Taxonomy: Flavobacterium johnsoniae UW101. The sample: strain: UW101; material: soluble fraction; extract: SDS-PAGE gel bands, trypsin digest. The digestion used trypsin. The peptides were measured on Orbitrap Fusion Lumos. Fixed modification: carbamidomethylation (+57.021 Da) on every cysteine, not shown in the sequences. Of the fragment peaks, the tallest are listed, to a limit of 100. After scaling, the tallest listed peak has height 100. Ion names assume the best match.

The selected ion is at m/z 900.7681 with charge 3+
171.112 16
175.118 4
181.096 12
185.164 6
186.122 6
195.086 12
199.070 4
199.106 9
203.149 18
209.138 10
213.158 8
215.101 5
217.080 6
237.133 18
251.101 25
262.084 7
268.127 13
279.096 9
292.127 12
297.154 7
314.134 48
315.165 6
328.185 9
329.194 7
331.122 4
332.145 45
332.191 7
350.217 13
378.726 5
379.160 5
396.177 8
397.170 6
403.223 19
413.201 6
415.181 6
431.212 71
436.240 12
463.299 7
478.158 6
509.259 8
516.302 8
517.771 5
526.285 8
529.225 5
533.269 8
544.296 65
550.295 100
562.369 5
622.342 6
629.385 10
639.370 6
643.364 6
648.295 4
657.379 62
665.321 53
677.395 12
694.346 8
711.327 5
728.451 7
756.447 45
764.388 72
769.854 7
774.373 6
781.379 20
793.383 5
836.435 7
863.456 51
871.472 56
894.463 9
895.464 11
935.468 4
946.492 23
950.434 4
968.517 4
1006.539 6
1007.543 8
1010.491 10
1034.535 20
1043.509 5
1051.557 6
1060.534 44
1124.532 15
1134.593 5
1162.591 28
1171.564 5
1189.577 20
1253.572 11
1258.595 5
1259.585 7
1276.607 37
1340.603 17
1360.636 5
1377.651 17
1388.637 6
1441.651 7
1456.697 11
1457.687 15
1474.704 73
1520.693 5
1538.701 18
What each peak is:
| m/z | ion |
|---|---|
| 203.149 | y1+ +R(+28.03) |
| 332.191 | y2+ +E |
| 403.223 | y3+ +A |
| 550.295 | y4+ +F |
| 665.321 | y5+ +D |
| 764.388 | y6+ +V |
| 863.456 | y7+ +V |
| 1010.491 | y8+ +M(+15.99) |
| 1124.532 | y9+ +N |
| 1253.572 | y10+ +E |
| 1340.603 | y11+ +S |
| 1441.651 | y12+ +T |
| 1538.701 | y13+ +P |
| 769.854 | y13++ |
| 195.086 | b2+ +GH |
| 332.145 | b3+ +H |
| 431.212 | b4+ +V |
| 544.296 | b5+ +I |
| 657.379 | b6+ +L |
| 329.194 | b6++ |
| 756.447 | b7+ +V |
| 378.726 | b7++ |
| 871.472 | b8+ +D |
| 436.240 | b8++ |
| 1034.535 | b9+ +Y |
| 517.771 | b9++ |
| 1162.591 | b10+ +Q |
| 186.122 | y1-NH3+ |
| 315.165 | y2-NH3+ |
| 533.269 | y4-NH3+ |
| 648.295 | y5-NH3+ |
| 946.492 | y8-CH4SO+ |
| 1060.534 | y9-CH4SO+ |
| 1189.577 | y10-CH4SO+ |
| 1276.607 | y11-CH4SO+ |
| 1377.651 | y12-CH4SO+ |
| 1474.704 | y13-CH4SO+ |
| 1520.693 | y13-H2O+ |
| 314.134 | b3-H2O+ |
| 413.201 | b4-H2O+ |
| 526.285 | b5-H2O+ |
| 639.370 | b6-H2O+ |
| 516.302 | a5+ |
| 629.385 | a6+ |
| 728.451 | a7+ |
| 1006.539 | a9+ |
| 1134.593 | a10+ |
| 171.112 | internal-PT-CO |
| 181.096 | internal-PT-H2O |
| 185.164 | internal-VI-CO |
| 199.070 | internal-SE-H2O |
| 199.106 | internal-PT |
| 209.138 | internal-HV-CO |
| 213.158 | internal-VI |
| 215.101 | internal-VD |
| 217.080 | internal-SE |
| 237.133 | internal-HV |
| 251.101 | internal-DY-CO |
| 262.084 | internal-NM(+15.99) |
| 279.096 | internal-DY |
| 292.127 | internal-YQ |
| 328.185 | internal-LVD |
| 331.122 | internal-SEN |
| 350.217 | internal-HVI |
| 415.181 | internal-PTSE |
| 463.299 | internal-HVIL |
| 478.158 | internal-SENM(+15.99) |
| 529.225 | internal-PTSEN |
Rank 1: GHHVILVDYQPTSENM(+15.99)VVDFAER(+28.03), 0.90
Formula: C119H182N32O38S | Calculated mass: 2699.3014 Da | Matched intensity: 85% | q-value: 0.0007 | Organism: Flavobacterium johnsoniae